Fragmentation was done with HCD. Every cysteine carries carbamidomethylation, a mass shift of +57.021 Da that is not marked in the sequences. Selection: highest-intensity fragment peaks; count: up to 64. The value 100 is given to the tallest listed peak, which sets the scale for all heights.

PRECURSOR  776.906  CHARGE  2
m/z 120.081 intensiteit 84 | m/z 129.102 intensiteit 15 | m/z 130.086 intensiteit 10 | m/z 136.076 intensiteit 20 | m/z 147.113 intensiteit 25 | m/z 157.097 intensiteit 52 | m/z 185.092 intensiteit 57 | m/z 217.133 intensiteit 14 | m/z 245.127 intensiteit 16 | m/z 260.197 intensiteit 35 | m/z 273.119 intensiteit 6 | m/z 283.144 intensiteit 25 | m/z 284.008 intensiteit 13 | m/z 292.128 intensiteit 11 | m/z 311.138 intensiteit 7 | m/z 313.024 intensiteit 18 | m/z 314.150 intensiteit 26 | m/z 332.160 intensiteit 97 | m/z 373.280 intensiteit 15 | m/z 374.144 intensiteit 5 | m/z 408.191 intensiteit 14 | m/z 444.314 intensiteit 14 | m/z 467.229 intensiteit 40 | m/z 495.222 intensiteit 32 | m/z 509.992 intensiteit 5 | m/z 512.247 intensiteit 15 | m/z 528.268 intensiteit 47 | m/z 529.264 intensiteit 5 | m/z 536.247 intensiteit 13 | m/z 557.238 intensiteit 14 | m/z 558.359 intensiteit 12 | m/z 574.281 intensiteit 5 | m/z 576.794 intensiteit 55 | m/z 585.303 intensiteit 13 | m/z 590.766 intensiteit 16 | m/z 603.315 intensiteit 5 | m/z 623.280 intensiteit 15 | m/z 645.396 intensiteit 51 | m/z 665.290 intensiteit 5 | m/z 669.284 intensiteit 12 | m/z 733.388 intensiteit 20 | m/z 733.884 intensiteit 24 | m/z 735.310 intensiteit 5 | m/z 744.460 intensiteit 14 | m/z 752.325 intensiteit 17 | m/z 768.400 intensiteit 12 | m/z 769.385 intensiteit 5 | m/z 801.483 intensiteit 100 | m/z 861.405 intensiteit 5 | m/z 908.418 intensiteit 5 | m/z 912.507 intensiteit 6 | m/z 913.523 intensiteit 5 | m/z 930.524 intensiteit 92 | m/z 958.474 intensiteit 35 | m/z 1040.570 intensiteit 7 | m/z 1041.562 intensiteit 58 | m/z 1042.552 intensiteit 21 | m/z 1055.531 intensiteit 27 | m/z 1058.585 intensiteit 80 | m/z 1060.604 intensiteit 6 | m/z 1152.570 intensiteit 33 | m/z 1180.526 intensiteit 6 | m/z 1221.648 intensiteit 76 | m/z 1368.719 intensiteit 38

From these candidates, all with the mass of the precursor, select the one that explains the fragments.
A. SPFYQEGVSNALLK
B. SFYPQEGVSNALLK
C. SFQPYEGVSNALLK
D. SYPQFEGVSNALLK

A.

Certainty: 99%
Ions assigned:
  120.08 imm(F)
  129.10 y1-H2O
  130.09 y1-NH3
  136.08 imm(Y)
  147.11 y1
  157.10 a2
  185.09 b2
  217.13 int PF-CO
  245.13 int PF
  260.20 y2
  273.12 int SNA
  283.14 int FY-CO
  292.13 int YQ
  311.14 int FY
  314.15 b3-H2O
  332.16 b3
  373.28 y3
  408.19 int PFY
  444.31 y4
  467.23 a4
  495.22 b4
  536.25 int PFYQ
  558.36 y5
  623.28 b5
  645.40 y6
  665.29 int PFYQE
  733.39 y13++
  733.88 y13++ isotope
  744.46 y7
  752.33 b6
  801.48 y8
  908.42 b8
  912.51 y9-H2O
  930.52 y9
  1040.57 y10-H2O
  1041.56 y10-NH3
  1058.59 y10
  1180.53 b11
  1221.65 y11
  1368.72 y12